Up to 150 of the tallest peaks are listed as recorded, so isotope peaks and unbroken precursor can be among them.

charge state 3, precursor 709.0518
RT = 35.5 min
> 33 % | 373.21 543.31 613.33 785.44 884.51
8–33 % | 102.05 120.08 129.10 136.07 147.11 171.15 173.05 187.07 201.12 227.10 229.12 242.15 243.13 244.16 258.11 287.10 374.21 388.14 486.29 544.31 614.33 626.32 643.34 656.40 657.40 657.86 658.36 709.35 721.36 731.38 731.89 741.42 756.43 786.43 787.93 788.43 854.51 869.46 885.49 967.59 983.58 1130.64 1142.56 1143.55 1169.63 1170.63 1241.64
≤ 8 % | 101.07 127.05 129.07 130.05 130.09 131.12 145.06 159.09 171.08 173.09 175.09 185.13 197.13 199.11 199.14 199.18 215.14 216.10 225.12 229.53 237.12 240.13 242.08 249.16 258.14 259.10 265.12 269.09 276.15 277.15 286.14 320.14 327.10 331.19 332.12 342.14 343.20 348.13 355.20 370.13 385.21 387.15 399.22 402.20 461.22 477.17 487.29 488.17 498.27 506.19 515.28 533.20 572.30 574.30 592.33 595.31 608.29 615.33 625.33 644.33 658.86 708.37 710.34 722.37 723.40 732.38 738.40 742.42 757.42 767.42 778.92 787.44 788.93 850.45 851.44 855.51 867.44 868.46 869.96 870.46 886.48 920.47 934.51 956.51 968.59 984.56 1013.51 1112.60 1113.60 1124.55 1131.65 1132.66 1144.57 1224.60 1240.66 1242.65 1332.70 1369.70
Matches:
* LQTTQALEAGEVVEIGLPEK (very high, 99%)
Modified residues: none; Calculated mass: 2124.1314 Da; Intensity explained: 52%; Bond coverage: 17 of 19; Protein match: Sigma-E factor regulatory protein RseC (VC_2464, Q9KPA9); Stretches of unproven order: L1-Q2, T4-Q5
Identified fragments: 101.07 is imm(Q); 102.05 is imm(E); 129.07 is internal AG; 129.10 is y1-H2O; 130.09 is y1-NH3; 147.11 is y1; 171.15 is internal VV-CO; 185.13 is internal AL; 187.07 is internal GE; 199.11 is internal PE-CO; 199.14 is internal VV; 201.12 is internal EV-CO; 215.14 is internal LE-CO; 225.12 is b2-NH3; 227.10 is internal PE; 229.12 is internal EV; 242.15 is b2; 243.13 is internal LE; 258.11 is internal EAG; 258.14 is y2-H2O; 276.15 is y2; 286.14 is internal GEV; 343.20 is b3; 355.20 is y3-H2O; 373.21 is y3; 374.21 is y3 isotope; 385.21 is internal ALEA; 399.22 is internal VEIG; 402.20 is internal TTQA; 486.29 is y4; 487.29 is y4 isotope; 543.31 is y5; 544.31 is y5 isotope; 572.30 is b5; 625.33 is b6-H2O; 626.32 is b6-NH3; 643.34 is b6; 644.33 is b6 isotope; 656.40 is y6; 657.40 is y6 isotope; 738.40 is b7-H2O; 756.43 is b7; 767.42 is y7-H2O; 785.44 is y7; 867.44 is b8-H2O; 884.51 is y8; 956.51 is b9; 983.58 is y9; 1013.51 is b10; 1112.60 is y10; 1124.55 is b11-H2O; 1142.56 is b11; 1169.63 is y11; 1170.63 is y11 isotope; 1224.60 is b12-NH3; 1240.66 is y12; 1241.64 is b12; 1242.65 is b12 isotope; 1369.70 is y13

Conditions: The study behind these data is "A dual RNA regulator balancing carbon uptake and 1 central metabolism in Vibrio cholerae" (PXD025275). Biological source: Vibrio cholerae O1 biovar El Tor str. N16961. Sample conditions: material: cell lysate immunoprecipitate; genotype: wild type with SPA-tagged vcdP over-expression plasmid; treatment: anti-FLAG pull-down; medium: LB; time: mid-log phase. Peptides were generated by digestion with trypsin. Note that the data were acquired on Q Exactive Plus with HCD fragmentation.